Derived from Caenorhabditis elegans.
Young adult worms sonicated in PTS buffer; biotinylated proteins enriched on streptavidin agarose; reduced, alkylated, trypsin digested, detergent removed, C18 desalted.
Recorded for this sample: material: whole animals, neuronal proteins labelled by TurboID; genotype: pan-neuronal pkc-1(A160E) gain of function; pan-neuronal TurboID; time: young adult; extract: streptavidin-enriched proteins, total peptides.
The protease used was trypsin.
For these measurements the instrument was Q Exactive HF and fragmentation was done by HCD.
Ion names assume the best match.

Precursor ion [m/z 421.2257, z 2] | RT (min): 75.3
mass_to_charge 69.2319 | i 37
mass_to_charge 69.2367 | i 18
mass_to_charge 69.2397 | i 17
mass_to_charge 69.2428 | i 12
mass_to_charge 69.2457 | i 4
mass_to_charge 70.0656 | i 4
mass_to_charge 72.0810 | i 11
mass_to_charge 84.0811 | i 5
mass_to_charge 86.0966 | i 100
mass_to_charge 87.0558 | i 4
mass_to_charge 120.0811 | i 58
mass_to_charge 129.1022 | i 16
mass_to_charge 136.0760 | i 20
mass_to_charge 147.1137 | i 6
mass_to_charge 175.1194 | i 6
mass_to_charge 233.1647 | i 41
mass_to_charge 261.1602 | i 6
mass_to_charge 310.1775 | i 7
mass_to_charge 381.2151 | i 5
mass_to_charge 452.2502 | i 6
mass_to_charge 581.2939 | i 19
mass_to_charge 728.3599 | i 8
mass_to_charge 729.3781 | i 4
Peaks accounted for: 147.1137: y1 +K, 310.1775: y2 +Y, 381.2151: y3 +A, 452.2502: y4 +A, 581.2939: y5 +E, 728.3599: y6 +F, 261.1602: b2 +LF, 129.1022: y1-18, 233.1647: a2, 84.0811: Imm-K-17, 86.0966: Imm-L/I, 120.0811: Imm-F, 136.0760: Imm-Y
Peptide call: LFEAAYK
Reliability: 0.99
Other contenders: n/a
Modified residues: none
Formula: C41H60N8O11
Precursor error: -1.6 ppm
Bonds covered: 6 of 6
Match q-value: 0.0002
Species: Caenorhabditis elegans
Neutral mass: 840.437 Da